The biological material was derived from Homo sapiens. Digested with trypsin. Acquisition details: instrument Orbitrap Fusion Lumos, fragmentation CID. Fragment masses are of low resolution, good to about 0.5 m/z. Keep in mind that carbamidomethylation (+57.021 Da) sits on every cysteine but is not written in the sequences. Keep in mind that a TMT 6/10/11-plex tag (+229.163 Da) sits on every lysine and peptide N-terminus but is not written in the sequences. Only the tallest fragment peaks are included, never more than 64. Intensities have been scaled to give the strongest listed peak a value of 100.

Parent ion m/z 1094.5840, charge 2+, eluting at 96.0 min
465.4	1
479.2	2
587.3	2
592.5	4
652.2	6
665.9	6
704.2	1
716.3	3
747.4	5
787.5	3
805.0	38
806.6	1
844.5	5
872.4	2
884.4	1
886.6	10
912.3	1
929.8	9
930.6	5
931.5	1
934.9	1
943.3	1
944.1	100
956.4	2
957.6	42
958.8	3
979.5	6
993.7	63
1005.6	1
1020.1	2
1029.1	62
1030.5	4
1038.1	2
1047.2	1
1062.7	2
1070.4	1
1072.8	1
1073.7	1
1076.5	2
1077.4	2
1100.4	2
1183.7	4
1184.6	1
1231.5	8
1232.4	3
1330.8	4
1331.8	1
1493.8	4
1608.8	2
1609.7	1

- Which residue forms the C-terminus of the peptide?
  That is leucine or isoleucine (L/I).

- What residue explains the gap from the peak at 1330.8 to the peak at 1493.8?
  The spacing of 163.0 matches tyrosine (Y), whose residue mass is 163.1.

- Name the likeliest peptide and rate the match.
  KEAGIPEFYDYDVAL
Est. probability: 99%

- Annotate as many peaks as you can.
  587.3  b1+
592.5  b7++
665.9  b8++
716.3  b2+
747.4  b9++
787.5  b3+
805.0  b10++
844.5  b4+
886.6  b11++
929.8  a5+
944.1  b12++
957.6  b5+
993.7  b13++
1029.1  b14++
1183.7  b7+
1184.6  b7+ M+1
1231.5  y10+
1232.4  y10+ M+1
1330.8  b8+
1331.8  b8+ M+1
1493.8  b9+
1608.8  b10+
1609.7  b10+ M+1

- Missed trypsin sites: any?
  Count: 1. Location: after K1.